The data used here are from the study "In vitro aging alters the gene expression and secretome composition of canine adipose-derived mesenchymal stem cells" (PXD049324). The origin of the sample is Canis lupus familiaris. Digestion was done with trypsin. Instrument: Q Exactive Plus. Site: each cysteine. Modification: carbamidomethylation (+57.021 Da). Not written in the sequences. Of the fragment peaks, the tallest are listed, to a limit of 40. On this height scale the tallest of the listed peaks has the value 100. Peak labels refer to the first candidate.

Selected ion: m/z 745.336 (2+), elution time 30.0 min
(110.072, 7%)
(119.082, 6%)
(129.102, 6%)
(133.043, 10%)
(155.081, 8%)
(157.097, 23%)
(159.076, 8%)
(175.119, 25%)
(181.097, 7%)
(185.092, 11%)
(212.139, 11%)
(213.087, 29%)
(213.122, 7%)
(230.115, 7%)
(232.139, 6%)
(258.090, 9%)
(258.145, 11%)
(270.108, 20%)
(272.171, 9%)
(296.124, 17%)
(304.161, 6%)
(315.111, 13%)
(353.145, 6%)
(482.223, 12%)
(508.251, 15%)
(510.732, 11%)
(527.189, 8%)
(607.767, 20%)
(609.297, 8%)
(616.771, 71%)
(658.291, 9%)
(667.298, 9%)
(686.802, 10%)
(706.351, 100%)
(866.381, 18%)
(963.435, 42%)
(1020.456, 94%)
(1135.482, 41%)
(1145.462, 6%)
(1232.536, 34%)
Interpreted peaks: y1 +R = 175.12; y2 +E = 304.16; y4 +GF = 508.25; y5 +T = 609.30; y6 +P = 706.35; y7 +C = 866.38; y8 +P = 963.44; y8++ = 482.22; y9 +G = 1020.46; y9++ = 510.73; y10 +D = 1135.48; y11 +P = 1232.54; y11++ = 616.77; y12++ +T = 667.30; b2 +VG = 157.10; b3 +T = 258.15; y11-H2O++ = 607.77; y12-H2O++ = 658.29; y13-H2O++ = 686.80; a2 = 129.10; internal GP = 155.08; internal GT = 159.08; internal PD-CO = 185.09; internal PD = 213.09; internal PC = 258.09; internal PDG = 270.11; internal GPC = 315.11; internal PDGPC = 527.19; Imm-C(cam) = 133.04
Top hit: VGTPDGPCPTGFER
Est. probability: 90%
PTMs: only the fixed ones
Molecular formula: C63H96N18O22S
Calculated monoisotopic mass: 1488.6667 Da
Bonds covered: 11 of 13
Protein: Latent transforming growth factor beta binding protein 4 (LTBP4, A0A8C0S9E3)
Species: Canis lupus
Residues whose order the peaks leave open: V1-G2, G11-F12